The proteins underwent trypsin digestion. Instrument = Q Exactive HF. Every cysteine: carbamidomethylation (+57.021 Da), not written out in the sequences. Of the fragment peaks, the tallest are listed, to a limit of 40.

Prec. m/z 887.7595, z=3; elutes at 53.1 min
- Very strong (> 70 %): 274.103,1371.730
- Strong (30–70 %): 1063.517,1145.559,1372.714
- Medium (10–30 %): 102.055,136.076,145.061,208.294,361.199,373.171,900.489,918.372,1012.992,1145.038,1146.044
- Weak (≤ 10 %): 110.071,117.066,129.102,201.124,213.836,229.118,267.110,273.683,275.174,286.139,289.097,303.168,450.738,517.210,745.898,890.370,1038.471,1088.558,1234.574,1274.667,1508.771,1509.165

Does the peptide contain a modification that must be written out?
Negative.

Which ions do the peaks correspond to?
* 361.20 = y2 +WR
* 900.49 = y7
* 1088.56 = y9 +TS
* 1274.67 = y11 +SV
* 1371.73 = y12 +P
* 1508.77 = y13 +H
* 1012.99 = y17 2+
* 1063.52 = y18 2+ +T
* 1145.04 = y19 2+ +Y
* 145.06 = b2 +SG
* 274.10 = b3 +E
* 373.17 = b4 +V
* 745.90 = y13-H2O 2+
* 117.07 = a2
* 201.12 = internal-VT
* 229.12 = internal-EV
* 267.11 = internal-EH
* 286.14 = internal-GEV
* 289.10 = internal-CQ
* 102.06 = imm. E
* 110.07 = imm. H
* 136.08 = imm. Y

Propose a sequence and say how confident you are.
SGEVYTCQVEHPSVTSPLTVEWR 0.99

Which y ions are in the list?
y2, y7, y9, y11, y12, y13, y17, y18 and y19.

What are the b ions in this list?
b2, b3 and b4.

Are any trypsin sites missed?
It has none.

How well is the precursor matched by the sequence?
A theoretical m/z of 887.7586 puts the error at +1.0 ppm.